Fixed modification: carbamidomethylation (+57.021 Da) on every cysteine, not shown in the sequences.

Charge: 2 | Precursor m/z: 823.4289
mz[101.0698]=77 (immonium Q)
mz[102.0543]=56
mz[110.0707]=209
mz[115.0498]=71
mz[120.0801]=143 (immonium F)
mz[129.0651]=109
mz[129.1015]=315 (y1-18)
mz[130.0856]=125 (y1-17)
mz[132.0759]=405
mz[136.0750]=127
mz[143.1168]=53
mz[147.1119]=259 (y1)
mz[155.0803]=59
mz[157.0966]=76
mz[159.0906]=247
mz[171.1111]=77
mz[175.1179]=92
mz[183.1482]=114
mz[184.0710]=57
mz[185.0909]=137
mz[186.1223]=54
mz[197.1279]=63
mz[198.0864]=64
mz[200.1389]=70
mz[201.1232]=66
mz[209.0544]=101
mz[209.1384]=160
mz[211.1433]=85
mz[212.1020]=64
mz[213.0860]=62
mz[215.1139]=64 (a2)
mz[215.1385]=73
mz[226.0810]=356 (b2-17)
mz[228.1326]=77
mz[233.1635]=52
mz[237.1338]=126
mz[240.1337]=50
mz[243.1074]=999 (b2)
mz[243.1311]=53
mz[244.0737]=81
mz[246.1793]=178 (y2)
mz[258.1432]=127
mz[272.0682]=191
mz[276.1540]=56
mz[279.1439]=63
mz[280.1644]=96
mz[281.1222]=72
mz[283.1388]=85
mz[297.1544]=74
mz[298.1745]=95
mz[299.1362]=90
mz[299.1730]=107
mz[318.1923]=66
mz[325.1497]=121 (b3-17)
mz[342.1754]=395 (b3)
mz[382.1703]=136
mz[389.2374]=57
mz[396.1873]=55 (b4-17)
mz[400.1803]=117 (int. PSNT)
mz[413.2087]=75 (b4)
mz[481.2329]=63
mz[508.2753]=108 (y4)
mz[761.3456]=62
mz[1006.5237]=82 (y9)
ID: NQVAINPSNTVFDVK
Chance of being right: 99%
Formula: C72H116N20O24
Calculated monoisotopic mass: 1644.8471 Da

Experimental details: Organisms in this study: Rattus norvegicus and Clonorchis sinensis. Sample conditions: time: adult stage. Enzymatic digestion was performed using trypsin. The data come from LTQ Orbitrap Elite.